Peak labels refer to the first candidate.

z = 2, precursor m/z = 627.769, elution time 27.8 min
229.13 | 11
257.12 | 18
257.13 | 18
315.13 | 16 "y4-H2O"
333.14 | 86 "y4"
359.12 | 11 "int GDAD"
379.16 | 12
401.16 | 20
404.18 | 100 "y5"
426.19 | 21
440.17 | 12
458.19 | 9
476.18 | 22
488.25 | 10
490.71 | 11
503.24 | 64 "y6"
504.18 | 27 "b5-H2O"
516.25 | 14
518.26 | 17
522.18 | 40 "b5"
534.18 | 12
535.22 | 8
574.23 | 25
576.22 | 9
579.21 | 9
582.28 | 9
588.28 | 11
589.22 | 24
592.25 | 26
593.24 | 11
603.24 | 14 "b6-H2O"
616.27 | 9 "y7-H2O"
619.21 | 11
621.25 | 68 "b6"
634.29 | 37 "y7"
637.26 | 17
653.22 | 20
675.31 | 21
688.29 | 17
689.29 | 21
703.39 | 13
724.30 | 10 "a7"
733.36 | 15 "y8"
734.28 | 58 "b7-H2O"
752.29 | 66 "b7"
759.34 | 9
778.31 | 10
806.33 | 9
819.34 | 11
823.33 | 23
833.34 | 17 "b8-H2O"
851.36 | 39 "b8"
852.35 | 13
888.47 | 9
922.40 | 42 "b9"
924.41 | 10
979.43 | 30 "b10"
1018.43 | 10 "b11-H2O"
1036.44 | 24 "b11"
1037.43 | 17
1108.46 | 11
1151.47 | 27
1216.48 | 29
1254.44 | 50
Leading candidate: YGDADVMVAGGAE
Confidence: 99%
Monoisotopic mass: 1253.5234 Da; Cleavages seen: 7 of 12; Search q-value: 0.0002; Neutral mass: 1253.523 Da; Residues whose order the peaks leave open: Y1-D5, A12-E13

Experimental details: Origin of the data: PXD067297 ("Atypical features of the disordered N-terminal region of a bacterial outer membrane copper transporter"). The origin of the sample is Caulobacter vibrioides NA1000. Sample details: strain: NA1000; medium: PYE. The digestion used trypsin. The instrument was timsTOF Pro.